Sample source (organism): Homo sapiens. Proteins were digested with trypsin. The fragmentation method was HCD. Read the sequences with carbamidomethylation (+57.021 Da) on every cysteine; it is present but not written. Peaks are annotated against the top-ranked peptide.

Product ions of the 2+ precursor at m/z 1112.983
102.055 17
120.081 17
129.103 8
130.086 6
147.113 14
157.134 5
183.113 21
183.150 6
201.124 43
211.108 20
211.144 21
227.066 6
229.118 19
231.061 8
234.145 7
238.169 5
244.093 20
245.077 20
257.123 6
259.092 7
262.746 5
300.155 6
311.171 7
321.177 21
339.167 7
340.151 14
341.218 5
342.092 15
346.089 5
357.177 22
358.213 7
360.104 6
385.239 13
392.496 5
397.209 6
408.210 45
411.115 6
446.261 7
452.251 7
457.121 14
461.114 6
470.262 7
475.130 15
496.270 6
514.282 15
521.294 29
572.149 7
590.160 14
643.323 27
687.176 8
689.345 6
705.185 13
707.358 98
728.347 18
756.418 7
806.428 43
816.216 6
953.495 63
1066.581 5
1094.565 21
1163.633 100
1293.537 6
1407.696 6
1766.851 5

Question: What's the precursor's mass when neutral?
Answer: The expression (m/z − 1.00728) × 2 evaluates to 2223.951 Da.

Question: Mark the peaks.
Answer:
  102.055 a(1)
  120.081 immonium F
  129.103 y(1)-H2O
  130.086 y(1)-NH3
  147.113 y(1)
  183.150 int PI-CO
  201.124 a(2)
  211.108 b(2)-H2O
  211.144 int PI
  227.066 int ED-H2O
  229.118 b(2)
  231.061 int DD
  234.145 y(2)
  245.077 int ED
  300.155 int GEI
  321.177 y(3)
  340.151 b(3)-H2O
  342.092 int EDD-H2O
  346.089 int DDD
  358.213 int PIF
  360.104 int EDD
  408.210 y(4)
  461.114 int DDDD
  475.130 int EDDD
  521.294 y(5)
  689.345 y(7)-H2O
  707.358 y(7)
  806.428 y(8)
  953.495 y(9)
  1066.581 y(10)
  1163.633 y(11)
  1407.696 y(13)

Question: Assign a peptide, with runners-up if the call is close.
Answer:
#1 EVEDDDDDEPIFVGEISSSK	near certain

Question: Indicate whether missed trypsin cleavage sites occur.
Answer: No missed cleavages.

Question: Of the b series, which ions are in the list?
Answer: b2.